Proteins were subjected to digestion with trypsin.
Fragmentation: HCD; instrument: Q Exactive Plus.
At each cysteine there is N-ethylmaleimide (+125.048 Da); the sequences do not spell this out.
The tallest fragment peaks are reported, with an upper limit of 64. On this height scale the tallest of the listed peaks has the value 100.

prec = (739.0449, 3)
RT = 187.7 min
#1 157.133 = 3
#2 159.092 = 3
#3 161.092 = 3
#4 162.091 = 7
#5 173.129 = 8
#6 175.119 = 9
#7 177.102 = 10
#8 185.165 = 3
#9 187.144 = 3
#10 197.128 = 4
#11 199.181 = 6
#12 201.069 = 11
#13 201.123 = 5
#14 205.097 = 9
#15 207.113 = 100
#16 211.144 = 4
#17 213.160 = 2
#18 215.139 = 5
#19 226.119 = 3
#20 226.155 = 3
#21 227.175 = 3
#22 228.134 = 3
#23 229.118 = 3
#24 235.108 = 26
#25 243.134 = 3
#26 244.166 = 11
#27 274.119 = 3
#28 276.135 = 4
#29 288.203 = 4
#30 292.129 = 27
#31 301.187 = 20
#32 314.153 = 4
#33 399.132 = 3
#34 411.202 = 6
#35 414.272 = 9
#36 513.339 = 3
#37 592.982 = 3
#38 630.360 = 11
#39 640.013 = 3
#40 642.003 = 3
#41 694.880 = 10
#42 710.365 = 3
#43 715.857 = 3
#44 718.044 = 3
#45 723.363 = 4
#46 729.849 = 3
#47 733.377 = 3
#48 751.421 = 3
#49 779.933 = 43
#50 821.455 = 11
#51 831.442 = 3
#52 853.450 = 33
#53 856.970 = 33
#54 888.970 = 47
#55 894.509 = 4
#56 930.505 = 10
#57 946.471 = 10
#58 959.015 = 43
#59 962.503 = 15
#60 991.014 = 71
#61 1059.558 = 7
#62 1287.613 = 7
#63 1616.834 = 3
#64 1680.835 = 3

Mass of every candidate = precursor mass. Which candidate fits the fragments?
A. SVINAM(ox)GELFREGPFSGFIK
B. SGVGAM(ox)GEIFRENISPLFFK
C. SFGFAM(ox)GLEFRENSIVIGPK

The answer is C, SFGFAM(ox)GLEFRENSIVIGPK. Totals of matched b and y ions: 0 for A, 0 for B and 14 for C.

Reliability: almost certain, 99%
Peak assignments:
int. SI-CO 173.129
int. FG-CO 177.102
int. IV-CO 185.165
int. SI 201.123
int. FG 205.097
a2 207.113
int. IV 213.160
int. LE-CO 215.139
y2-H2O 226.155
b2 235.108
int. LE 243.134
y2 244.166
b3-H2O 274.119
int. GFA 276.135
b3 292.129
y3 301.187
y4 414.272
y5 513.339
y11^2 630.360
y17^3 642.003
y12^2 694.880
y13^2 751.421
y14^2 779.933
y15-CH4SO^2 821.455
y15^2 853.450
y16-CH4SO^2 856.970
y16^2 888.970
y17-CH4SO^2 930.505
y18-CH4SO^2 959.015
y17^2 962.503
y18^2 991.014
Probable second peptide in the scan: TSCLDELAELEK (2+, m/z 738.35): y7 831.442, y8 946.471, y9 1059.558, y10 1287.613